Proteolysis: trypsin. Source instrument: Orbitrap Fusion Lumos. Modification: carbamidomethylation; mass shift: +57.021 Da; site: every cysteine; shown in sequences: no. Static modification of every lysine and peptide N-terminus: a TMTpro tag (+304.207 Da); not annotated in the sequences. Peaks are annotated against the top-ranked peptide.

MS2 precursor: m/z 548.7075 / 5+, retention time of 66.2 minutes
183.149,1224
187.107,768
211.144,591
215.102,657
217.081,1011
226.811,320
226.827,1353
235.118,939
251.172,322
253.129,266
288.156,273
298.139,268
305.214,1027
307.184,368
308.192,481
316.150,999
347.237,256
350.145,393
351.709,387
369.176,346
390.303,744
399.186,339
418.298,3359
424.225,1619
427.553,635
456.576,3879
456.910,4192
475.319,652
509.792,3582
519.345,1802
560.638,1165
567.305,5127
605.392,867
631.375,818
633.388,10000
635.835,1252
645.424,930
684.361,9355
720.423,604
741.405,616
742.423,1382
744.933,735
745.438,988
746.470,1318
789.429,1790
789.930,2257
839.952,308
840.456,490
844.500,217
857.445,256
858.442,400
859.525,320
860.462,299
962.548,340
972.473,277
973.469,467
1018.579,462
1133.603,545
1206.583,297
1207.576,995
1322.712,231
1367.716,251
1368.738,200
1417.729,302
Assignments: y3 +PPK = 645.424 | y6 +GCR = 1018.579 | y6^2 = 509.792 | y7 +N[Deamidated] = 1133.603 | y7^2 = 567.305 | y8^2 +H = 635.835 | y8^3 = 424.225 | y9 +P = 1367.716 | y9^2 = 684.361 | y9^3 = 456.576 | y11^2 +PI = 789.429 | y12^2 +T = 839.952 | b1 +I = 418.298 | b2 +T = 519.345 | b3 +N = 633.388 | b4 +I = 746.470 | b6 +TD = 962.548 | a1 = 390.303 | a3 = 605.392 | internal PI-CO = 183.149 | internal DV-CO = 187.107 | internal PI = 211.144 | internal DV = 215.102 | internal TD = 217.081 | internal PH = 235.118 | internal TDV-H2O = 298.139 | internal TDV = 316.150 | internal PHN[Deamidated] = 350.145 | cleaved tag = 305.214 | y9^3 isotope = 456.910 | y11^2 isotope = 789.930 | y12^2 isotope = 840.456
Best candidate: ITNITDVTPIPHN[Deamidated]GCRPPK
Chance of being right: 0.99
Formula: C108[13C]14H201N29[15N]4O35S
Calculated mass: 2738.5035 Da
Mass error: -0.9 ppm
Matched intensity: 79%
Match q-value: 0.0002
Precursor neutral mass: 2738.501 Da